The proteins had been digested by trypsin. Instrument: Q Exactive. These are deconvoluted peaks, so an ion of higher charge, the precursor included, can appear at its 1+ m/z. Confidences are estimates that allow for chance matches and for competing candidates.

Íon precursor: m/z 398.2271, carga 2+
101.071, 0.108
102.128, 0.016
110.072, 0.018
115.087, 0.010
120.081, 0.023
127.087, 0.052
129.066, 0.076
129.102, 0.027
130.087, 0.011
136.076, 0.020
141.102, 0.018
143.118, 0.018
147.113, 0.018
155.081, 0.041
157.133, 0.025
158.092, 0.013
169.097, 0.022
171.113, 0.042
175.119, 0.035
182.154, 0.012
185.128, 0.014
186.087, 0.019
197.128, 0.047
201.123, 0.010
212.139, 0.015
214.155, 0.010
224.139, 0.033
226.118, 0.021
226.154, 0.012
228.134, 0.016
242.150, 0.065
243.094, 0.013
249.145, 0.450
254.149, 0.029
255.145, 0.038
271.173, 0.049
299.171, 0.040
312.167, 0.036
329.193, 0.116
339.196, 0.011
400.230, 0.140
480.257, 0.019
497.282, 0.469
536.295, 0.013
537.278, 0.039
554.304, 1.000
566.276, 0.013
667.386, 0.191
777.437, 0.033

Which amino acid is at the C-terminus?
Arginine [R].

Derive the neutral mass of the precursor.
794.440 Da, calculated as (m/z − 1.00728) × 2.

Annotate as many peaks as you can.
175.119 = y1 | 329.193 = y3 | 400.230 = y4 | 497.282 = y5 | 249.145 = y5(2+) | 554.304 = y6 | 667.386 = y7 | 129.066 = b2 | 242.150 = b3 | 299.171 = b4 | 158.092 = y1-NH3 | 255.145 = y2-NH3 | 312.167 = y3-NH3 | 480.257 = y5-NH3 | 537.278 = y6-NH3 | 224.139 = b3-H2O | 101.071 = a2 | 214.155 = a3 | 127.087 = int GP-CO | 141.102 = int PA-CO | 143.118 = int LG-CO | 155.081 = int GP | 157.133 = int AL-CO | 169.097 = int PA | 171.113 = int LG | 185.128 = int AL | 226.118 = int GPA

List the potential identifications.
GALGPAGPR
Certainty: 99%

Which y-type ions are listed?
y1, y3, y4, y5, y6 and y7.